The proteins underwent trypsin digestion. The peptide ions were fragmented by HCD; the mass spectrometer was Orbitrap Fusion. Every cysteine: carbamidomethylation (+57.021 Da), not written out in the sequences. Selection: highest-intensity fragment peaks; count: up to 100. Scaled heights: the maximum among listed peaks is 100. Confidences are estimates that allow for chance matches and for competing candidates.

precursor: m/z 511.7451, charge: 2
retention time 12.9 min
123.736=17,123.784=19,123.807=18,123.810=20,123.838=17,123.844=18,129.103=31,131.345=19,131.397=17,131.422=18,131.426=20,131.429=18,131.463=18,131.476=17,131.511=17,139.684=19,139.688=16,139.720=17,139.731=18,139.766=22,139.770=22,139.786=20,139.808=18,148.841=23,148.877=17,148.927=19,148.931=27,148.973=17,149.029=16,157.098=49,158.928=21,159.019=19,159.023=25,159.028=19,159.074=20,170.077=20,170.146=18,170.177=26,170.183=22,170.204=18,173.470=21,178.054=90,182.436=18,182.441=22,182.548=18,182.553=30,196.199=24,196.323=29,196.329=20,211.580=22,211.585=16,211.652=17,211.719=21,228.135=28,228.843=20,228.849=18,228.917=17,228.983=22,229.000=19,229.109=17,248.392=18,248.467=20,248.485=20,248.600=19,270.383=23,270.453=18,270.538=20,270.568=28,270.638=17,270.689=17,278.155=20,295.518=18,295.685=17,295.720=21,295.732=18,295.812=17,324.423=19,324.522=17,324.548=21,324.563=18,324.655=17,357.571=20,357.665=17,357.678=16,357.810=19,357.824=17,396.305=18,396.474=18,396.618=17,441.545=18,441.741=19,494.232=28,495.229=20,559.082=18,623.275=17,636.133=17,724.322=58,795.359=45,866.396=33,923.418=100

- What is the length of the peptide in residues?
  The peptide is 10 residues long.

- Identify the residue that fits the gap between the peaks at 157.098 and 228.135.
  The gap equals 71.037 and corresponds to alanine (A), which has a residue mass of 71.037.

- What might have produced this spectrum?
  VGAATESEMK (confidence 99%)

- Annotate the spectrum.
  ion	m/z
y2	278.155
y4	494.232
y5	623.275
y6	724.322
y7	795.359
y8	866.396
y9	923.418
b2	157.098
b3	228.135
a2	129.103

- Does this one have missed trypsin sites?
  Missed cleavages: none.